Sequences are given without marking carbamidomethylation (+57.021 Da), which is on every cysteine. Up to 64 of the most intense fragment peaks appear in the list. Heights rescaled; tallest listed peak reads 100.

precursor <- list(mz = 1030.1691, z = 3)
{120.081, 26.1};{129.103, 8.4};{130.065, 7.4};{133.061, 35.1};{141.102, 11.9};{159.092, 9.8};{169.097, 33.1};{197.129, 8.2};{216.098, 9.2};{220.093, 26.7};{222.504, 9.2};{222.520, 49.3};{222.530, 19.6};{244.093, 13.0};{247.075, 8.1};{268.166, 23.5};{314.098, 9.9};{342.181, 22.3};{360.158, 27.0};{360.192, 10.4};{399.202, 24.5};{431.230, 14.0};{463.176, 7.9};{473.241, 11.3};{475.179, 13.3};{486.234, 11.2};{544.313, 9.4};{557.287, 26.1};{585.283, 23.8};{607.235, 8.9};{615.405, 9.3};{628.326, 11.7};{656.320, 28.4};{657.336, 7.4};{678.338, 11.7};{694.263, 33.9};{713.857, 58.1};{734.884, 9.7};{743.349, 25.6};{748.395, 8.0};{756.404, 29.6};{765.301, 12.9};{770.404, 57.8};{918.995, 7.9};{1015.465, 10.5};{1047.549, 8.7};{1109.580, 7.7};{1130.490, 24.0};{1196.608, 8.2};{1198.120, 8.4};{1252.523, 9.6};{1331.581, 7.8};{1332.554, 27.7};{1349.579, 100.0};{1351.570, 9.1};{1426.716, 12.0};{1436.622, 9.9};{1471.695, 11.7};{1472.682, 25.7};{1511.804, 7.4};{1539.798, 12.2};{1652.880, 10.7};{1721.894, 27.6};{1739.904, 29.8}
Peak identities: imm F = 120.081, y1 = 133.061, a2 = 141.102, imm W = 159.092, b2 = 169.097, PV internal = 197.129, SQ internal = 216.098, y2 = 220.093, QD internal = 244.093, b3 = 268.166, PPF internal = 342.181, PVY internal = 360.192, PPFG internal = 399.202, b4 = 431.230, y4 = 463.176, b5 = 544.313, PPFGW internal = 585.283, y6 = 607.235, PPFGWA internal = 656.320, y7 = 694.263, b12²⁺ = 713.857, y8 = 765.301, b13²⁺ = 770.404, b16²⁺ = 918.995, b9 = 1047.549, b21²⁺ = 1198.120, y12 = 1252.523, y13-NH3 = 1332.554, y13 = 1349.579, b12 = 1426.716, y14 = 1436.622, a13 = 1511.804, b13 = 1539.798, b14 = 1652.880, b15-H2O = 1721.894, b15 = 1739.904
Candidate peptides:
* APVYLFEQVQHNLLSPPFGWASGSQDSN (very strong, 99%)
Modified residues: none; Molecular formula: C141H202N36O43; Theoretical neutral mass: 3087.4726 Da; Source protein: E3 ubiquitin-protein ligase UBR4 (UBR4, Q5T4S7); Protein's organism: Homo sapiens; Precursor neutral mass: 3087.485 Da

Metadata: Biological source: Homo sapiens. Conditions of this sample: material: bladder tissue; method: LC-MS/MS, Q Exactive HF. Fragment ions were generated by HCD.